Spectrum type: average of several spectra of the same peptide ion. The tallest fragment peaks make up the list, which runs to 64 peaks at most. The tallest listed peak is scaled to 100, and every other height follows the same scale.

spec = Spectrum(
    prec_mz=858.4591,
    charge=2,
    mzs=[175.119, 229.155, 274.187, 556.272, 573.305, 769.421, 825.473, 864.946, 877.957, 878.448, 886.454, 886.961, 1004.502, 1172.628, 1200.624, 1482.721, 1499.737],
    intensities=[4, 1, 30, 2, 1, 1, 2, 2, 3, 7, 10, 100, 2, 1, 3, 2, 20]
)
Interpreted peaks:
m/z 175.119: y1 +R
m/z 274.187: y2 +V
m/z 573.305: y5 +PSD
m/z 769.421: y7 +PV
m/z 556.272: y5-NH3
Peptide: RLLTTC(diox)NIPVPSDVR (90%)
PTMs: dioxidation on C6
Monoisotopic mass: 1714.9036 Da
Share of listed intensity explained: 20%
Source protein: Phosphoglycerate kinase (pgk, P0A799)
Order not shown by the fragments: R1-I8, P9-V10, P11-D13

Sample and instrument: Origin (species): Escherichia coli. Fragmentation: HCD.